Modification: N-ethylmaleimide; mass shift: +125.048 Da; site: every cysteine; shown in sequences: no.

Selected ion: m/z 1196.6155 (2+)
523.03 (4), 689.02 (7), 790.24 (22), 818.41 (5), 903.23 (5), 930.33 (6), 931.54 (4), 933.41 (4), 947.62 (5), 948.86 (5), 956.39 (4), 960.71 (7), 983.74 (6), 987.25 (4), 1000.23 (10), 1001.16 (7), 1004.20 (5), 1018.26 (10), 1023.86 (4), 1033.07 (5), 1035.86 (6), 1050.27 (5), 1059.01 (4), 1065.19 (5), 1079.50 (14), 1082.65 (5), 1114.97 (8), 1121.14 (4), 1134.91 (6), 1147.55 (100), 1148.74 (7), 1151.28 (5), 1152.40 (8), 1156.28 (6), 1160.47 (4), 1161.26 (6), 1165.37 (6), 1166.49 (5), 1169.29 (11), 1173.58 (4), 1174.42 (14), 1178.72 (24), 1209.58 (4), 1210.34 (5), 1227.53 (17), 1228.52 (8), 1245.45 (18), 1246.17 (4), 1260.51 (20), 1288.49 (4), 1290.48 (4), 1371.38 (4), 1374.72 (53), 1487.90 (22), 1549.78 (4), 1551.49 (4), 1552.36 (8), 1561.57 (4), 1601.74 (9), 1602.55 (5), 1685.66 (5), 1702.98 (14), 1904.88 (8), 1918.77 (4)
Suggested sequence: ELSSATTTNINLPFITATSEGPK, probability 99%
Mods: none
Molecular formula: C104H170N26O38
Calculated mass: 2391.2169 Da
Matched intensity: 53%
Bond coverage: 10 of 22
Precursor neutral mass: 2391.216 Da
Order not fixed by the main ion series: E1-A5, T16-K23
Peaks accounted for:
  1147.55 y11+
  1374.72 y13+
  1487.90 y14+
  790.24 y8+
  1260.51 y12+
  1245.45 b12+
  1227.53 b12-H2O+
  1702.98 y16+
  1018.26 b10+
  1000.23 b10-H2O+
  1601.74 y15+
  1904.88 y18+
  1001.16 b10-H2O+ isotope
  1148.74 y11+ isotope
  1050.27 y10+
  903.23 y9+

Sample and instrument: Proteolysis: trypsin. Which instrument and fragmentation? Orbitrap Fusion Lumos and CID. Expect fragment mass errors of up to 0.5 m/z.